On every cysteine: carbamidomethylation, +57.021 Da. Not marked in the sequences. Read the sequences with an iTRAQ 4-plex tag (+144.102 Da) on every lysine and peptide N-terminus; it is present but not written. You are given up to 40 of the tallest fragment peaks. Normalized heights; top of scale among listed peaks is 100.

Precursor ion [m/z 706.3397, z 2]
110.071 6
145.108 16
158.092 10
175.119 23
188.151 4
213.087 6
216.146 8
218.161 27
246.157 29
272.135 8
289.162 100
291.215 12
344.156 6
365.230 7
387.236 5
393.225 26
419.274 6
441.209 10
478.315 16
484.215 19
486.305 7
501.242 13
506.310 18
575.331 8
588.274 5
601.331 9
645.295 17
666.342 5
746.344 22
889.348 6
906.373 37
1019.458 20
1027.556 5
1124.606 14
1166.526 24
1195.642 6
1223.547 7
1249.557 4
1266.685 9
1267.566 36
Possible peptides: {"TFLCTGSPDGGR": 0.99}
Precursor error: -2.5 ppm
Intensity explained: 74%
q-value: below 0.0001
Protein: Ovochymase-2 (Ovch2, Q7M761)
Organism: Mus musculus
Precursor neutral mass: 1410.665 Da
Peaks accounted for:
  145.11 intact tag
  158.09 y1-NH3
  175.12 y1
  213.09 internal-PD
  218.16 a1
  246.16 b1
  272.14 y3-NH3
  289.16 y3
  365.23 a2
  393.23 b2
  478.32 a3
  484.22 y5-NH3
  501.24 y5
  506.31 b3
  588.27 y6
  645.30 y7
  666.34 b4
  746.34 y8
  889.35 y9-NH3
  906.37 y9
  1019.46 y10
  1166.53 y11

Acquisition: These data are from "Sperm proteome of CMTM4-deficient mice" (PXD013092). Source organism: Mus musculus. Recorded for this sample: material: sperm; itraq mix: Cmtm4 knockout and wild type. Digestion of the proteins employed trypsin. Instrument = Q Exactive.